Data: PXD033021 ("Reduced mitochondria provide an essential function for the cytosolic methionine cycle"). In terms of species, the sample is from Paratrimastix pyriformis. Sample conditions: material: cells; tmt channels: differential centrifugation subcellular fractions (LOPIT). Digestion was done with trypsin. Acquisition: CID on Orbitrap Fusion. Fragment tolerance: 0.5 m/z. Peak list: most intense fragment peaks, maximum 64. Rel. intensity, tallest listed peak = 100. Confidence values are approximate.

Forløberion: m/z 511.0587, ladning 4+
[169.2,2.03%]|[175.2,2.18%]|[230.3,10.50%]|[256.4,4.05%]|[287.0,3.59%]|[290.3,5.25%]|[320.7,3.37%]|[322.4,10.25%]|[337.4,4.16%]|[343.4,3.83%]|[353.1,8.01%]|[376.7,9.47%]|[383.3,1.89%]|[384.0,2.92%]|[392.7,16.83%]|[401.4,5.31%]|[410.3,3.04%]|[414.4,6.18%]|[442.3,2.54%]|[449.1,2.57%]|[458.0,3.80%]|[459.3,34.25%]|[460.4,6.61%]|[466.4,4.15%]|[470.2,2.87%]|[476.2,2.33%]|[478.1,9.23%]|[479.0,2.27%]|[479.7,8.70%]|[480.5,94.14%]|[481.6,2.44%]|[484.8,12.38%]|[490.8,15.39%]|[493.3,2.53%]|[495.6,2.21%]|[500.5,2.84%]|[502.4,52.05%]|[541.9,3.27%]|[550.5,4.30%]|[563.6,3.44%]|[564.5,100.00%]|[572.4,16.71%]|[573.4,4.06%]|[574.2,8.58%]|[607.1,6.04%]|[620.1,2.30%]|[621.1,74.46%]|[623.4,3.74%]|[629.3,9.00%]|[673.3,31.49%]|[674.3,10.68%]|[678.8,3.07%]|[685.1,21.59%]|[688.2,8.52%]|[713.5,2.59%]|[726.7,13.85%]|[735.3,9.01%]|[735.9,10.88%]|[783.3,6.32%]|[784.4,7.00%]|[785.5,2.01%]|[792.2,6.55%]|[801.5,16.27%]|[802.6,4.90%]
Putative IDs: {"(tmt)-LVC(cam)K(tmt)PAIQTIHFR": "99%"}
Modifications: a TMT 6/10/11-plex tag on the N-terminus, carbamidomethylation on C3 and a TMT 6/10/11-plex tag on K4
Formula: C88[13C]8H159N23[15N]2O21S
Theoretical neutral mass: 2040.2072 Da
Error: -0.7 ppm
Matched intensity: 61%
Species: Paratrimastix pyriformis
Order not shown by the fragments: V2-K4, H11-F12
Peak labels:
ion	m/z
y1	175.2
y3(2+)	230.3
b1	343.4
y6(2+)	401.4
a2	414.4
y7(2+)	458.0
y3	459.3
y3 iso1	460.4
b4(2+)	480.5
y8(2+)	493.3
y9(2+)	541.9
b6(2+)	564.5
y4	572.4
y4 iso1	573.4
b7(2+)	621.1
y5	673.3
y5 iso1	674.3
b8(2+)	685.1
b9(2+)	735.9
y6	801.5
y6 iso1	802.6